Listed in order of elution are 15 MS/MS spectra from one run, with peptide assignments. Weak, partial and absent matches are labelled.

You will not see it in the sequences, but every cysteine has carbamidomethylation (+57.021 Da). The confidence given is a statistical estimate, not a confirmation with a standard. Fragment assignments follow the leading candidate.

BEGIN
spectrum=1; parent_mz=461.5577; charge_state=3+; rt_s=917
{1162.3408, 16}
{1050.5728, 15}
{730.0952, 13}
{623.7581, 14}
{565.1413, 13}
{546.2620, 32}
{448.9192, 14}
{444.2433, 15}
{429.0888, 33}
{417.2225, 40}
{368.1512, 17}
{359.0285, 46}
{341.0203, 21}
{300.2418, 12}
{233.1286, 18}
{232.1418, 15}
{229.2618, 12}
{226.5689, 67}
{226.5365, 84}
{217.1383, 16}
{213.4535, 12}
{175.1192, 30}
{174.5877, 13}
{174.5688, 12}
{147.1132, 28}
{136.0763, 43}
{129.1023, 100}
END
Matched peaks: -
Interpretation: no reliable match

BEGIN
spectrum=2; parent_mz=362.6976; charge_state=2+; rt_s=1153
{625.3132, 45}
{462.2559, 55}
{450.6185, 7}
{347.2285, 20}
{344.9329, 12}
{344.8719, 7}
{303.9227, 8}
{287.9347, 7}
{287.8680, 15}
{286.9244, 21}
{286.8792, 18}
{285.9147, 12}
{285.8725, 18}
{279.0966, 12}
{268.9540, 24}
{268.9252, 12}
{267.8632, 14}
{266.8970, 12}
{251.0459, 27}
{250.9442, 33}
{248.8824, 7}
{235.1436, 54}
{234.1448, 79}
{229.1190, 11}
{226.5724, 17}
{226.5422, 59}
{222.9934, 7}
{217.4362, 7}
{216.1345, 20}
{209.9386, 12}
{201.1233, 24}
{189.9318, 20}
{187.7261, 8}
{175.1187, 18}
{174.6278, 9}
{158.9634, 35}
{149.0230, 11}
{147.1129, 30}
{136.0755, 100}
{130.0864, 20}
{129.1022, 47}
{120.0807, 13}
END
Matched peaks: -
Interpretation: no reliable match

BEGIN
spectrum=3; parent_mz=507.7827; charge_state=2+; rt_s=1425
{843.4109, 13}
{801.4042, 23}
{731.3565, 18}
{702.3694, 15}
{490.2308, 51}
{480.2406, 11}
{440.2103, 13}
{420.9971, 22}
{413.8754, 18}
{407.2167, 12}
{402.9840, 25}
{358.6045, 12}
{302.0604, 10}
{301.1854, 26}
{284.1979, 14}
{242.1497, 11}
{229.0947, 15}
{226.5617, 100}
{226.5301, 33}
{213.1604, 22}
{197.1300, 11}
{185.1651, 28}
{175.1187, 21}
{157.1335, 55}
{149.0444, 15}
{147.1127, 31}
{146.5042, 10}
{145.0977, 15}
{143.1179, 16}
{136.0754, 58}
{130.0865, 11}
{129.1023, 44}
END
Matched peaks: {"147.1127": "y1 +K", "731.3565": "y8", "213.1604": "b2 +IV", "284.1979": "b3 +A", "129.1023": "y1-H2O", "130.0865": "y1-NH3", "185.1651": "a2"}
Interpretation: IVAAAGDNGVK
Match confidence: about even, 50%

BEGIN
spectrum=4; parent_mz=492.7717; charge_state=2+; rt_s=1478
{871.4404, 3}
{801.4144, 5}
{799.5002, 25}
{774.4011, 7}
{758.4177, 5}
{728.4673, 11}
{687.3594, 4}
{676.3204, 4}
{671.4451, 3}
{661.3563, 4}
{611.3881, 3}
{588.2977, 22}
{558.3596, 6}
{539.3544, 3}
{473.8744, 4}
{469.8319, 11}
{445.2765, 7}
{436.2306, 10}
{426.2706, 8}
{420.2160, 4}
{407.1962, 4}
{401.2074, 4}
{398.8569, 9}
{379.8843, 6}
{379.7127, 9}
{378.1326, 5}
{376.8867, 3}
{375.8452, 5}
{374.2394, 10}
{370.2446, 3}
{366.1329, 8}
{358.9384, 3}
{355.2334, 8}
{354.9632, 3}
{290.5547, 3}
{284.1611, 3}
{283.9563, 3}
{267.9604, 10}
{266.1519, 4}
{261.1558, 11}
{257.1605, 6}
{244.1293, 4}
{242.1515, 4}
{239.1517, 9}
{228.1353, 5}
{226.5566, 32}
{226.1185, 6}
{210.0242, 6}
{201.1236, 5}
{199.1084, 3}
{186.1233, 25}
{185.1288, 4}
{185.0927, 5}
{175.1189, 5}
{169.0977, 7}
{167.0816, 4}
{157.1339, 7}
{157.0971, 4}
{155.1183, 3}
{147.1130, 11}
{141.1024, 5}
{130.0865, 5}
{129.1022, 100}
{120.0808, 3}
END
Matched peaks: {"147.1130": "y1 +K", "588.2977": "y6", "687.3594": "y7 +V", "774.4011": "y8 +S", "871.4404": "y9 +P", "436.2306": "y9²⁺", "129.1022": "y1-H2O", "130.0865": "y1-NH3", "201.1236": "y2-NH3"}
Interpretation: IPSVPSEGAK
Match confidence: highly likely, 85%
Probably co-isolated: GKAGLLALNK [z=2] - b2 186.1233, b3 257.1605, y2 261.1558, y3 374.2394, y4 445.2765, y5 558.3596, b7 611.3881, y6 671.4451, y7 728.4673, y8 799.5002

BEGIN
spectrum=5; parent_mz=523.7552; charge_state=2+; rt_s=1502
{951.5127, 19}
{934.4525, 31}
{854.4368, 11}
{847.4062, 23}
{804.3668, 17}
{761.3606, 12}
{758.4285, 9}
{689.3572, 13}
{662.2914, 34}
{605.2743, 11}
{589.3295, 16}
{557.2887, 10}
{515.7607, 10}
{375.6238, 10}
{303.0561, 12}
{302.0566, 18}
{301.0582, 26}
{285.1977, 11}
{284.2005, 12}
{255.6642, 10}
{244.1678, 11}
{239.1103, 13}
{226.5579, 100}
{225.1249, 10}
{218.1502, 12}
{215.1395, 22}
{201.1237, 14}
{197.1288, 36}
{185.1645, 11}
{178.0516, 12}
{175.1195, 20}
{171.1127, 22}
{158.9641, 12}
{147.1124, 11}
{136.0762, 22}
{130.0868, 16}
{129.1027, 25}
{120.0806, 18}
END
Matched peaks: -
Interpretation: not identified

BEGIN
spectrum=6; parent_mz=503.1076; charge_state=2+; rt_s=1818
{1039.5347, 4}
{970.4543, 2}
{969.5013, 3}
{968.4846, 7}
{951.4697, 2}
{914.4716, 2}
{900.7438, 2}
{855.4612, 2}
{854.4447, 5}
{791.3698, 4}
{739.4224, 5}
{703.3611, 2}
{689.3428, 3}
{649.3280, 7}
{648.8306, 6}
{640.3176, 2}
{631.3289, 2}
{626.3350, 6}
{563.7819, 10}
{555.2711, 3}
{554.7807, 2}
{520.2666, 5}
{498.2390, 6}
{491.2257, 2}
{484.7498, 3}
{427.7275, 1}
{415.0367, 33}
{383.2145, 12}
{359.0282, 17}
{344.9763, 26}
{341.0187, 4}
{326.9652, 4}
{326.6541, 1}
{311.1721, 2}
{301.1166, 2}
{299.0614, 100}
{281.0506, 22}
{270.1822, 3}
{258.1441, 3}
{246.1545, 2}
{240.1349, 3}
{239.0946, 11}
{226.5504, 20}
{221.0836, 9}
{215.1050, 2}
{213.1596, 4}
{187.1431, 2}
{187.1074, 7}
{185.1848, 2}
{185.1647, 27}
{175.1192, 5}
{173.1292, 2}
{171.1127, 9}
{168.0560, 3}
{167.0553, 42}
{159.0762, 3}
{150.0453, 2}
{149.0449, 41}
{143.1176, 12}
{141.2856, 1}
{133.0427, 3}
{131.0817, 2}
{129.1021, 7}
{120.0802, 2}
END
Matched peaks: -
Interpretation: none found
Some peaks fit a peptide that may have been co-isolated: VIGLSANDLKDHAR [z=3] - y1 175.1192, b2 213.1596, y2 246.1545, b3 270.1822, y3 383.2145, y4 498.2390, y5 626.3350, y6 739.4224, y7 854.4447, y8 968.4846, y9 1039.5347

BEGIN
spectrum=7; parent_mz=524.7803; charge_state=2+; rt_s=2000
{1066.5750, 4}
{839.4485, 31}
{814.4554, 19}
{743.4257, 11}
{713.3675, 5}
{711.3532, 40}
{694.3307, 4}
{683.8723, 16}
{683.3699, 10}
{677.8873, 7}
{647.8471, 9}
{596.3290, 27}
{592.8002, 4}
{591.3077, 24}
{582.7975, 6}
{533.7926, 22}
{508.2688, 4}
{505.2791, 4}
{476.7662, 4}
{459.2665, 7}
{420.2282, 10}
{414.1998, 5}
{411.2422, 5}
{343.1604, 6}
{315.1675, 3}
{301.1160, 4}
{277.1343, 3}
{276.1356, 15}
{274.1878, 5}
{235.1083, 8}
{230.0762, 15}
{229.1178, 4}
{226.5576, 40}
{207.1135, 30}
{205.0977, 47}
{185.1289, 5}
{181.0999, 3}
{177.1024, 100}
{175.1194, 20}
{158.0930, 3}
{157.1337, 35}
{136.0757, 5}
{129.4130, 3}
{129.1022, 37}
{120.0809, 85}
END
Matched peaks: {"175.1194": "y1 +R", "459.2665": "y4 +GVQ", "814.4554": "y8", "235.1083": "b2 +SF", "158.0930": "y1-NH3", "207.1135": "a2", "120.0809": "immonium F"}
Interpretation: SFAGNIGVQR
Match confidence: about even, 55%
Probably co-isolated: GFAIDGGLKDANHVR [z=3] - b2 205.0977, y2 274.1878, b3 276.1356, y5 596.3290, y6 711.3532, y7 839.4485, y10 1066.5750

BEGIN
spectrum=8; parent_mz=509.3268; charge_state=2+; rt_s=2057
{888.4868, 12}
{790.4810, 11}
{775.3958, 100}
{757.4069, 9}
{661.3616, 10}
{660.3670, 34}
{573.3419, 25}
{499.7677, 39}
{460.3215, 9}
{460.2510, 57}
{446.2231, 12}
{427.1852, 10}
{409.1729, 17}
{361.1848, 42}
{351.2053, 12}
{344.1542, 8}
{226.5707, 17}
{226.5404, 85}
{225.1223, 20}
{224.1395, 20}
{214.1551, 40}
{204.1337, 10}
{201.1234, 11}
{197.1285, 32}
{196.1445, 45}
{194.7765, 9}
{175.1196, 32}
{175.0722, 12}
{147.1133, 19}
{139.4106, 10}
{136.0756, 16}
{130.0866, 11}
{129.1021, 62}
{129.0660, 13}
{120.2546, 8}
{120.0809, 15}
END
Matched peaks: {"147.1133": "y1 +K", "790.4810": "y7", "129.1021": "y1-H2O", "130.0866": "y1-NH3", "201.1234": "y2-NH3", "120.0809": "immonium F"}
Interpretation: KVQFLIAAK
Match confidence: more likely than not, 65%

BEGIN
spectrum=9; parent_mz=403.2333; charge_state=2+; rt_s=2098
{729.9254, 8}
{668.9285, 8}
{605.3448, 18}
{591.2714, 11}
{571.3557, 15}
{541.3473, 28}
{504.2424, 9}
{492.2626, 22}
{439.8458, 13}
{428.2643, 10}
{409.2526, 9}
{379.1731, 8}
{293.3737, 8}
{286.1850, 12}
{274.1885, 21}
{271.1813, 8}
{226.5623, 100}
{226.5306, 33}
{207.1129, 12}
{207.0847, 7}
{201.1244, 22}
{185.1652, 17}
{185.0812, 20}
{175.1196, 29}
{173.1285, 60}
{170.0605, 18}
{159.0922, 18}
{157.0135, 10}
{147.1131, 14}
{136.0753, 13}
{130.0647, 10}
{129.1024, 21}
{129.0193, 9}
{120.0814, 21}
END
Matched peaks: -
Interpretation: no confident match

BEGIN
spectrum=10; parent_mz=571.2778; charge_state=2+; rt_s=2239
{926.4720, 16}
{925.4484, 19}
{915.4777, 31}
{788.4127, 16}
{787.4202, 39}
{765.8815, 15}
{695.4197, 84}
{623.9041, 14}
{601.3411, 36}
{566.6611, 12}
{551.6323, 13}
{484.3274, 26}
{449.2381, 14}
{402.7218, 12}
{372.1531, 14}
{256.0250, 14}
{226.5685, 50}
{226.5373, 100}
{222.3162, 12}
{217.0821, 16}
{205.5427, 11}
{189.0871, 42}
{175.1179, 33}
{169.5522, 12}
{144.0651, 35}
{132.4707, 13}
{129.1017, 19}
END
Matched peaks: {"175.1179": "y1 +R", "484.3274": "y4 +PLV", "695.4197": "y6 +PN", "217.0821": "b2 +DT", "189.0871": "a2"}
Interpretation: DTDDPNPLVR
Match confidence: more likely than not, 75%

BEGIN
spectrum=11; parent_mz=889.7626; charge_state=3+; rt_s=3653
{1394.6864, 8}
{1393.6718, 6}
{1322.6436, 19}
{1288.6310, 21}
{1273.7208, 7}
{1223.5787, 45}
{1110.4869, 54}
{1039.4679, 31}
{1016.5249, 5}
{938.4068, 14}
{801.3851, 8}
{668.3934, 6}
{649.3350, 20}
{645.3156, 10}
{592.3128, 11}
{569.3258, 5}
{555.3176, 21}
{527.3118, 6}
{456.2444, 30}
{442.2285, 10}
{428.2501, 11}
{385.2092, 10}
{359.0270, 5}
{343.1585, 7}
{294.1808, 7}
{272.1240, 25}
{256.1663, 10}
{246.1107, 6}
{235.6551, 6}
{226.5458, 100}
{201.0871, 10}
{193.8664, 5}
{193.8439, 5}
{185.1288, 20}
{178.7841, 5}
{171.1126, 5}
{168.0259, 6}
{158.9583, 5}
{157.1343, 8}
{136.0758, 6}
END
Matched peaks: -
Interpretation: unidentified
Some peaks fit a peptide that may have been co-isolated: ALAEAVIATCEGPSNFK [z=2] - b2 185.1288, b3 256.1663, y2 294.1808, b4 385.2092, b5 456.2444, b6 555.3176, y5 592.3128, y6 649.3350, b7 668.3934, y8 938.4068, y10 1110.4869, y11 1223.5787, y12 1322.6436, y13 1393.6718

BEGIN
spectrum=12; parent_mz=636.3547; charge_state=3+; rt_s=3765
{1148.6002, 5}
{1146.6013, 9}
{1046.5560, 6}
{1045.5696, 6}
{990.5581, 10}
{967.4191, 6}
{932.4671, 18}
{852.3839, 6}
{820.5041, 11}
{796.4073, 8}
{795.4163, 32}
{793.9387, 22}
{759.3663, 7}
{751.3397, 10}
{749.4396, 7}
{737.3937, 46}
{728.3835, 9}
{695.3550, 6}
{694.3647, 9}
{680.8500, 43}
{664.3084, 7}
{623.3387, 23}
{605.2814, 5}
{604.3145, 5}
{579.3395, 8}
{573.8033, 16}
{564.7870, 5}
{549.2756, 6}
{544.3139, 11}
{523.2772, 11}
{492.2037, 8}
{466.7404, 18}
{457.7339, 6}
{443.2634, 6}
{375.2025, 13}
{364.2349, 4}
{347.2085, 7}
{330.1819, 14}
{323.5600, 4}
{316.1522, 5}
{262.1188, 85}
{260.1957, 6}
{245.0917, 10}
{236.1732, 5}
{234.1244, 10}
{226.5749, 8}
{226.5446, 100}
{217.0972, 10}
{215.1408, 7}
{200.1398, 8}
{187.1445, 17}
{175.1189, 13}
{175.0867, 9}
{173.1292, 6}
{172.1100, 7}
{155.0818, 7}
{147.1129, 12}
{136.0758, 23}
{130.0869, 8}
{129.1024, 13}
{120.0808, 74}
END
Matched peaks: -
Interpretation: unidentified

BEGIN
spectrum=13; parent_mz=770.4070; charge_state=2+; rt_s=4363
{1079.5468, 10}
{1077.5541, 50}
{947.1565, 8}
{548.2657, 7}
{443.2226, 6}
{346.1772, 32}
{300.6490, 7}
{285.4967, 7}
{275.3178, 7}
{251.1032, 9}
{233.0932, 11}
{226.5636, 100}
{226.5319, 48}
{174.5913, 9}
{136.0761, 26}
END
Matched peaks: {"548.2657": "y6", "1077.5541": "y11", "251.1032": "b2 +YS", "233.0932": "b2-H2O", "346.1772": "b3-H2O", "136.0761": "immonium Y"}
Interpretation: YSLVPLGYVEGSGAK
Match confidence: about even, 60%

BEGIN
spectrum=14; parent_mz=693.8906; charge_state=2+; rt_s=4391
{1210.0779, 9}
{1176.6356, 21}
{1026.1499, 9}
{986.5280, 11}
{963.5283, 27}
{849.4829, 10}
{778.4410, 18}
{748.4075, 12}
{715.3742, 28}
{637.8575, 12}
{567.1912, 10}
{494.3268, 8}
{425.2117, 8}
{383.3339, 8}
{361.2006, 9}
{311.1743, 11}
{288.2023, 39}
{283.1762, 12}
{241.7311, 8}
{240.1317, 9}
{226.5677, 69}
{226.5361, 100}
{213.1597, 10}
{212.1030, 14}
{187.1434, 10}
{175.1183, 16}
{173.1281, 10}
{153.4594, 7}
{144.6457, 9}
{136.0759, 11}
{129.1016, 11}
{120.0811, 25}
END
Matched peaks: {"175.1183": "y1 +R", "288.2023": "y2 +L", "778.4410": "y6", "849.4829": "y7 +A", "963.5283": "y8 +N", "1176.6356": "y11 +GGV", "212.1030": "int PGG", "425.2117": "int PGGVN", "136.0759": "immonium Y"}
Interpretation: IPGGVNAYIVDLR
Match confidence: almost certain, 98%

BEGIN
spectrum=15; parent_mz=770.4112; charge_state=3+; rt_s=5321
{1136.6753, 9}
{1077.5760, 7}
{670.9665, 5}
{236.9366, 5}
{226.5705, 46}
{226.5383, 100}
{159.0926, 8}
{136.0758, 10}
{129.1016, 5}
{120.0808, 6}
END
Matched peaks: -
Interpretation: none found

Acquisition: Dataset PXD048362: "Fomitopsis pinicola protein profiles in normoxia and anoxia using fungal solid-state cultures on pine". Sample source (organism): Fomitopsis pinicola. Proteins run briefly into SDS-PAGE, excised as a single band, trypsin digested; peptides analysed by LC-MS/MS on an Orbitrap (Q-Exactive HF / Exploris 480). The peptides result from digestion with trypsin. Data were collected on Orbitrap Exploris 480.